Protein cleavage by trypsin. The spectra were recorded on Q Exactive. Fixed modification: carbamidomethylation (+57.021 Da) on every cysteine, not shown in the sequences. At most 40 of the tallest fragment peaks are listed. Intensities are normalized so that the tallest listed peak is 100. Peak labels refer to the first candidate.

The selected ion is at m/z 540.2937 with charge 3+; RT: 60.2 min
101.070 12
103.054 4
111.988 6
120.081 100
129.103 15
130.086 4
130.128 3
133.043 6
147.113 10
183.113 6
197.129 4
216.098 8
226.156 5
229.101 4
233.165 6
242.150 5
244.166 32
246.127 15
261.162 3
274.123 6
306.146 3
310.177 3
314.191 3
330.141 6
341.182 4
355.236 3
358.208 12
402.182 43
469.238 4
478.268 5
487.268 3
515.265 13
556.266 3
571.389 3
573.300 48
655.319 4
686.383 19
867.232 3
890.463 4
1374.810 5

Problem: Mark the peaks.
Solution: 147.113 = y1, 244.166 = y2, 358.208 = y3, 573.300 = y5, 686.383 = y6, 890.463 = y8, 274.123 = b2, 402.182 = b3, 515.265 = b4, 129.103 = y1-H2O, 130.086 = y1-NH3, 226.156 = y2-H2O, 341.182 = y3-NH3, 469.238 = y4-NH3, 556.266 = y5-NH3, 133.043 = a1, 246.127 = a2, 487.268 = a4, 216.098 = int. SQ, 233.165 = int. FI-CO, 242.150 = int. LQ, 261.162 = int. FI, 306.146 = int. TGF, 330.141 = int. SQN, 355.236 = int. LQL, 101.070 = Imm-Q, 120.081 = Imm-F

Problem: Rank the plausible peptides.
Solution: CLQLLTGFISQNPK
Conf.: very high

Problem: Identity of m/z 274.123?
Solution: m/z 274.123 is labelled b2, which refers to the first 2 residues (CL), charge 1+.